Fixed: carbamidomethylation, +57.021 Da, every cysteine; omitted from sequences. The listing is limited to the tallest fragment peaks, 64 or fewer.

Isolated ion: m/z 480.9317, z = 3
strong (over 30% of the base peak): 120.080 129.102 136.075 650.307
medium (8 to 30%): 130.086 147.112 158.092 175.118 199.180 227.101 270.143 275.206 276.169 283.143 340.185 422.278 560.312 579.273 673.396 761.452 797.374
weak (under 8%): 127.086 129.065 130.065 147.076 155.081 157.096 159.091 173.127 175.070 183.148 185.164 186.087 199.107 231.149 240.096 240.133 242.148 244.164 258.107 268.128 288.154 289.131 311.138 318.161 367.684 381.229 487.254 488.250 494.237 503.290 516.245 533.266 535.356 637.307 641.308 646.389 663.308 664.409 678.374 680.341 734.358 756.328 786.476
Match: FKEQFPEIFKK
Estimated probability: 99%
Formula: C71H105N15O17
Explained intensity: 44%
Backbone bonds with an ion: 7 of 10
Source protein: MCG1035416 (mCG_1035416, A0ABJ3HKR0)
Precursor neutral mass: 1439.773 Da
Stretches of unproven order: F1-K2, E3-Q4, P6-E7
Peaks accounted for:
immonium F 120.080
y1-H2O 129.102
y1-NH3 130.086
y1 147.112
y2 275.206
b2 276.169
PEI internal 340.185
y6 2+ 381.229
y3 422.278
FPEI internal 487.254
b4-NH3 516.245
b4 533.266
y4 535.356
y5-H2O 646.389
b5-NH3 663.308
b5 680.341
y6 761.452

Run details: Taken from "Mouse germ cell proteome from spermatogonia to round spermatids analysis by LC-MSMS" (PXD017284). Organism: Mus musculus. Enzyme used for proteolysis: trypsin. Acquisition: HCD on Q Exactive HF.